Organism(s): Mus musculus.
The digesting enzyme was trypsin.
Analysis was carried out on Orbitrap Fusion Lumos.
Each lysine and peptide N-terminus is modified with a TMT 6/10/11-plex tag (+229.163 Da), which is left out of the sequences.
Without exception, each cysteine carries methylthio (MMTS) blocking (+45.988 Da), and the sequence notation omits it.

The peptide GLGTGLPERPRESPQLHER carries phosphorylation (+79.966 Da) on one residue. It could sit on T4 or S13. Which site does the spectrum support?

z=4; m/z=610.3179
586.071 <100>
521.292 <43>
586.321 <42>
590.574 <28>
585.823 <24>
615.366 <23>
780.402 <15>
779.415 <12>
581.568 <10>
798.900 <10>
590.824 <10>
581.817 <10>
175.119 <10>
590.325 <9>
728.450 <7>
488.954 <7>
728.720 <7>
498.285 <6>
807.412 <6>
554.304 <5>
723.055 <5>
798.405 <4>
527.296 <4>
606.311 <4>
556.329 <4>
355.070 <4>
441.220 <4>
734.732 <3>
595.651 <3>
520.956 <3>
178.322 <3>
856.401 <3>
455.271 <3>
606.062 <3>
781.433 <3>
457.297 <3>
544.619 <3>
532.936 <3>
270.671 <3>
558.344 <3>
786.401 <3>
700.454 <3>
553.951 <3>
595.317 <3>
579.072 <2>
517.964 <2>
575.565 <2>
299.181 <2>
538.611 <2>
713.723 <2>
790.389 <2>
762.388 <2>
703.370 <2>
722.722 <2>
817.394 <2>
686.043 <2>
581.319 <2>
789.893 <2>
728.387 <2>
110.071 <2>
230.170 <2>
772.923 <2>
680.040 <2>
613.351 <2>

The answer is S13, corresponding to GLGTGLPERPRES(ph)PQLHER. Looking at b12 3+ at 498.285, b5 at 615.366 and b6 at 728.450, the match is with S13, not with T4.

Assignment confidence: confident
Fragment assignments:
* 110.071 = H immonium
* 175.119 = y1
* 230.170 = intact tag
* 441.220 = y3
* 455.271 = b11 3+
* 457.297 = b3
* 498.285 = b12 3+
* 553.951 = b13 3+
* 554.304 = y4
* 558.344 = b4
* 585.823 = precursor-H3PO4 4+
* 606.062 = precursor-NH3 4+
* 606.311 = precursor-NH3 4+ 13C
* 615.366 = b5
* 700.454 = a6
* 728.450 = b6
* 762.388 = y6-NH3
* 779.415 = y6
* 781.433 = b13-H3PO4 2+